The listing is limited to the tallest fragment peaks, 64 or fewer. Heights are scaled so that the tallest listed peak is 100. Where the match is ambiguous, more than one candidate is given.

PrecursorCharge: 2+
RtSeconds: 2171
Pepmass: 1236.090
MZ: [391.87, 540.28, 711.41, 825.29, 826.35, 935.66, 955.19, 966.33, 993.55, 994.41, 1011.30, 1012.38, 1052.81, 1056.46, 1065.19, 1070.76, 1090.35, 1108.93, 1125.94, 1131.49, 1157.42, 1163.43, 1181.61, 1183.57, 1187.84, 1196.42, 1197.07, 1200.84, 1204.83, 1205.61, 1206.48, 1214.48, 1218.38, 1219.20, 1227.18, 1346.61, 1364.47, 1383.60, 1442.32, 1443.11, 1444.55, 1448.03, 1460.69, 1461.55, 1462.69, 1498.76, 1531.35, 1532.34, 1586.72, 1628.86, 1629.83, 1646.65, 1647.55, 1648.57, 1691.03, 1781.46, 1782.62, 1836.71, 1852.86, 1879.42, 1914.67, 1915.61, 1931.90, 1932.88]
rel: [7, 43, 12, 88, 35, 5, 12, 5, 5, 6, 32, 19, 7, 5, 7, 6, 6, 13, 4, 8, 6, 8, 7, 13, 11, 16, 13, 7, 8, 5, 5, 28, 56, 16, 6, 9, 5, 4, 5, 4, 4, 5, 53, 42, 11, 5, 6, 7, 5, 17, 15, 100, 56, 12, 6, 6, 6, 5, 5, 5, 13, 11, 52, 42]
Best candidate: GTGARPYTGKVGAEDADGIDMAYR, probability 90%
Modified residues: none | Formula: C104H163N31O37S | Theoretical neutral mass: 2470.1547 Da | Cleavages seen: 4 of 23 | Species: Homo sapiens | Precursor neutral mass: 2470.165 Da | Order taken from the database: G1-P6, Y7-V11, G12-D15, A16-D17, G18-R24
Assignments:
b17	1646.65
y7	825.29
b17 iso1	1647.55
b15	1460.69
y18	1931.90
y4 or b6	540.28
y18 iso1	1932.88
b15 iso1	1461.55
y7 iso1	826.35
y9	1011.30
y9 iso1	1012.38
b17-H2O	1628.86
b17-H2O iso1	1629.83
p-H2O(2+)	1227.18
y9-NH3	994.41
y9-H2O	993.55
y13	1383.60

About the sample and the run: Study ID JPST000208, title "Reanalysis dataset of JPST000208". The sample was obtained from Homo sapiens. The proteins underwent trypsin digestion. Acquired on LTQ Orbitrap Velos. Fragment m/z values are accurate only to about 0.5.